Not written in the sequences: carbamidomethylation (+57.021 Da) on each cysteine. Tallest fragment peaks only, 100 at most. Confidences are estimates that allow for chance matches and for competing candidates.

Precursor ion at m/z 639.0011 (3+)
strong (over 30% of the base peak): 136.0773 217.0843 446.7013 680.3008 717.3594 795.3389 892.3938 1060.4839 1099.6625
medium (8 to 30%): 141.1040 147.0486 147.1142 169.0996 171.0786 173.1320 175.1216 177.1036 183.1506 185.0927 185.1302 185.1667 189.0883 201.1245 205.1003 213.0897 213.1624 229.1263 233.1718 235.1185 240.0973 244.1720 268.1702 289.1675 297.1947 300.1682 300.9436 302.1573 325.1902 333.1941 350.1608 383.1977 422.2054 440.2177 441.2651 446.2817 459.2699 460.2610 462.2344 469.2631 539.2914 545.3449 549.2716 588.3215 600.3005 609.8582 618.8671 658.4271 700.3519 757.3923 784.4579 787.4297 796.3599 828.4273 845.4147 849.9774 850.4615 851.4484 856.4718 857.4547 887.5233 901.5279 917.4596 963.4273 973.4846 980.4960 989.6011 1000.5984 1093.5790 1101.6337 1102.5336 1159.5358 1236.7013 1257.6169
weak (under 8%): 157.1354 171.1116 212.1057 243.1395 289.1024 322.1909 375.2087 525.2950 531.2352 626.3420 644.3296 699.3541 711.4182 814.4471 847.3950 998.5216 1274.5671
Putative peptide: MGIVLDALEQQEEGINR
Certainty: strong
Elemental formula: C80H135N23O29S
Monoisotopic mass: 1913.9517 Da
Error: +15.5 ppm
Matched intensity: 11%
Bonds covered: 9 of 16
Termini: one end was not made by the enzyme
Order not shown by the fragments: M1-I3, V4-L8, G14-I15
Ions assigned:
- 175.1216: y1
- 289.1675: y2
- 459.2699: y4
- 588.3215: y5
- 717.3594: y6
- 845.4147: y7
- 973.4846: y8
- 1102.5336: y9
- 302.1573: b3
- 441.2651: y4-H2O
- 699.3541: y6-H2O

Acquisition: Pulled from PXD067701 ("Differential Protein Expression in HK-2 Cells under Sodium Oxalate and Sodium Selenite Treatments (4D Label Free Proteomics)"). Organism of origin: Homo sapiens. The sample: strain: HK-2; material: cells. The digest was prepared with trypsin. Mass spectrometer Q Exactive, fragmentation HCD.